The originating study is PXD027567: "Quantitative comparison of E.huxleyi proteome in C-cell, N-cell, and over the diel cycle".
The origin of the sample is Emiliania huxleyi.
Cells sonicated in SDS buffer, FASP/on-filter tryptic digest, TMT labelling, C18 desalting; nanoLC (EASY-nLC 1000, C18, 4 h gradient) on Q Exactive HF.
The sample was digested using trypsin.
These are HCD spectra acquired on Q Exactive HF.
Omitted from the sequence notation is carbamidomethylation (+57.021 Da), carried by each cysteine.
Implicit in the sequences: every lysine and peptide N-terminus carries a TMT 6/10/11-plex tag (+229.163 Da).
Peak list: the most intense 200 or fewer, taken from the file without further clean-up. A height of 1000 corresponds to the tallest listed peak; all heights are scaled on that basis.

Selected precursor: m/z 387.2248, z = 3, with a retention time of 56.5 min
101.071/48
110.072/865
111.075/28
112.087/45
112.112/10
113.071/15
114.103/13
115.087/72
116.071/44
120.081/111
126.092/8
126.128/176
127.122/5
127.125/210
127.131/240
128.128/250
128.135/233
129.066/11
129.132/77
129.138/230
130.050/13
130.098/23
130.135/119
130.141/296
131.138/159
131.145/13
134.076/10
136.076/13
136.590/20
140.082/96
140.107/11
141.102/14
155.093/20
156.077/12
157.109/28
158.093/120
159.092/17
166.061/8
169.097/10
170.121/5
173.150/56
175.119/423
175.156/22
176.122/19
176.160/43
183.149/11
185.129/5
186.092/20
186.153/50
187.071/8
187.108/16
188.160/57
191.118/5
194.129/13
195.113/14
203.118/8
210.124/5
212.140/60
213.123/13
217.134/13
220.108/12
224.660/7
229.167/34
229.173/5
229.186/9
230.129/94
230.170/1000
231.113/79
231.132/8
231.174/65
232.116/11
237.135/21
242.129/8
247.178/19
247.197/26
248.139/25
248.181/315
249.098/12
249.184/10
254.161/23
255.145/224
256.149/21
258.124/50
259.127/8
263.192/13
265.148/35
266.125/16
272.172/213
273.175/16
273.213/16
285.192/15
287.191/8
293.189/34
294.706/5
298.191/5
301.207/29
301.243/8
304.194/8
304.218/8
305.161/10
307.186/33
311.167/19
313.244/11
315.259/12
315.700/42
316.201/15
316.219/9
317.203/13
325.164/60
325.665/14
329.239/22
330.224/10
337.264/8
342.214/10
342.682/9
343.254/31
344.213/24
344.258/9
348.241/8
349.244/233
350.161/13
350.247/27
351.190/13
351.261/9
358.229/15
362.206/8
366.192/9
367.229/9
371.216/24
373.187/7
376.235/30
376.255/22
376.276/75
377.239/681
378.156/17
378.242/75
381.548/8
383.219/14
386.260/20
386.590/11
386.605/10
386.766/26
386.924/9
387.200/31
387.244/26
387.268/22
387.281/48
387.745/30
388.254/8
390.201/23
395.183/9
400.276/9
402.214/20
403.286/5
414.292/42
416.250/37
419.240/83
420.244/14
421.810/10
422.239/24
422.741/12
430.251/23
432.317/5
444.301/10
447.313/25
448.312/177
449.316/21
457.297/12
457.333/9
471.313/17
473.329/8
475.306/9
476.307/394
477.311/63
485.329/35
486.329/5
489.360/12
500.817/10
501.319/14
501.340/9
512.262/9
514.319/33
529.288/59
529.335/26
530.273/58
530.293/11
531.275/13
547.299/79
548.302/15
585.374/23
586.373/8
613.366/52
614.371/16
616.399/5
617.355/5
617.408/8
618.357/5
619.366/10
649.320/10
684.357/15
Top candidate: FVHQFPR
Est. probability: 99%
Lower-ranked matches: none found
PTMs: only the fixed ones; Theoretical neutral mass: 1158.6501 Da; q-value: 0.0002; Neutral mass: 1158.653 Da
Ions assigned: whole tag 230.170, imm. H 110.072, b1+ 377.239, y1+ 175.119, b2+ 476.307, tag reporter 130.141, tag reporter 128.128, tag reporter 127.131, tag reporter 128.135, a1+ 349.244, tag reporter 129.138, y2-NH3+ 255.145, y2+ 272.172, tag reporter 127.125, a2+ 448.312, tag reporter 126.128, tag reporter 131.138, y1-NH3+ 158.093, tag reporter 130.135, imm. F 120.081, y3+ 419.240, y4+ 547.299, tag reporter 129.132, b1+ iso1 378.242, whole tag iso1 231.174, b2+ iso1 477.311, y4-H2O+ 529.288, y4-NH3+ 530.273, b3+ 613.366, imm. Q 101.071, imm. R-NH3 112.087, b3++ 307.186, imm. H iso1 111.075, y1-H2O+ 157.109, a1+ iso1 350.247, b4++ 371.216, a3+ 585.374, y2-H2O+ 254.161, a2+ iso1 449.316, internal-VH 237.135, y2-NH3+ iso1 256.149, y2++ 136.590, y3-NH3+ 402.214, y1+ iso1 176.122, internal-HQ 266.125, y2+ iso1 273.175, b3+ iso1 614.371, y4+ iso1 548.302, y5+ 684.357, y3+ iso1 420.244, y4-NH3+ iso1 531.275, tag reporter 131.145, y4-H2O+ iso1 530.293, y5++ 342.682, internal-VHQF 512.262, a3+ iso1 586.373, b4-H2O++ 362.206, p-NH3+++ 381.548, internal-QFP 373.187, y3++ 210.124, tag reporter 127.122